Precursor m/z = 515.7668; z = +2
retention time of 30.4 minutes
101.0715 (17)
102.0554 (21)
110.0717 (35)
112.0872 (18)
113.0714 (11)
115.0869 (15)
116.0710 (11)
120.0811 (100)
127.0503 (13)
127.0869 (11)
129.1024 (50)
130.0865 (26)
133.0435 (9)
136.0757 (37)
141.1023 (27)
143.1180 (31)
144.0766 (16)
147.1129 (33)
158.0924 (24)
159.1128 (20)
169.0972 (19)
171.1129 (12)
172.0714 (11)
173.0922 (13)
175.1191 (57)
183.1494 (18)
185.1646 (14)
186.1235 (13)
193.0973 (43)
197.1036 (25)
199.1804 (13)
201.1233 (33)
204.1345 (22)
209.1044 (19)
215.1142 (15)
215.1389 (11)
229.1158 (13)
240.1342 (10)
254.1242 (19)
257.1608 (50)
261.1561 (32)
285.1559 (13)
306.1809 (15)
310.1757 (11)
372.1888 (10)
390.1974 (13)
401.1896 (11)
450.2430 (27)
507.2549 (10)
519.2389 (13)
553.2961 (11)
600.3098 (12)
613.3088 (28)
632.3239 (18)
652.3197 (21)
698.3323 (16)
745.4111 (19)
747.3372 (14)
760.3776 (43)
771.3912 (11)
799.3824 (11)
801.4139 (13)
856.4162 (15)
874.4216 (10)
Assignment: [Carbamidomethyl]-GRFYAFGR (moderate, 65%)
Measured neutral mass: 1029.519 Da
Ion assignments: 120.08 is Imm-F, 175.12 is y1, 760.38 is y6, 136.08 is Imm-Y, 613.31 is y5, 450.24 is y4, 158.09 is y1-NH3, 652.32 is b5, 254.12 is b2-NH3, 112.09 is Imm-R-NH3, 856.42 is b7, 215.11 is y2-NH3, 799.38 is b6, 771.39 is a6, 401.19 is b3-NH3, 507.25 is precursor-NH3^2

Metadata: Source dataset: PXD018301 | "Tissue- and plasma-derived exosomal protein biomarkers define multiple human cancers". The study's record names Homo sapiens and Mus musculus. Sample conditions: strain: 4T1 (breast cancer cell line); material: exosomes from cell culture supernatant; extract: sequential ultracentrifugation, tryptic digest. Proteins were proteolysed with trypsin. The peptide ions were fragmented by HCD.